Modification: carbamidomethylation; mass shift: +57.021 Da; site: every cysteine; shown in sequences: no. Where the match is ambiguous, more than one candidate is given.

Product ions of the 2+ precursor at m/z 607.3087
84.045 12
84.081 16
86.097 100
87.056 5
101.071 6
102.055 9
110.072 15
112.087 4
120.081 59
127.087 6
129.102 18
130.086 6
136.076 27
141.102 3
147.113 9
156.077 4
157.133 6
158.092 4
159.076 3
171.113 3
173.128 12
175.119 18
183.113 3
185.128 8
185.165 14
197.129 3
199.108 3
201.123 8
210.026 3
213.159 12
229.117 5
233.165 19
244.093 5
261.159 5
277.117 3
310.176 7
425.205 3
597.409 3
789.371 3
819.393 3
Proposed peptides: {"LFESALQDYK": "90%"}
Modifications: none
Chemical formula: C56H84N12O18
Monoisotopic mass: 1212.6027 Da
Explained intensity: 71%
Bonds covered: 4 of 9
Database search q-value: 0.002
Neutral mass: 1212.603 Da
Residues the ladder does not order: L1-F2, E3-Q7
Peak annotations: 86.097 [immonium L/I] | 120.081 [immonium F] | 136.076 [immonium Y] | 233.165 [a2] | 129.102 [y1-H2O] | 84.081 [immonium K-NH3] | 84.045 [immonium E-H2O] | 102.055 [immonium E] | 147.113 [y1] | 185.128 [int(AL)] | 310.176 [y2] | 101.071 [immonium Q] | 157.133 [int(AL-CO)] | 130.086 [y1-NH3] | 261.159 [b2] | 244.093 [int(QD)] | 277.117 [int(FE)] | 425.205 [y3] | 159.076 [int(SA)]

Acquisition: The enzyme used for digestion was trypsin. Precursors were fragmented using HCD.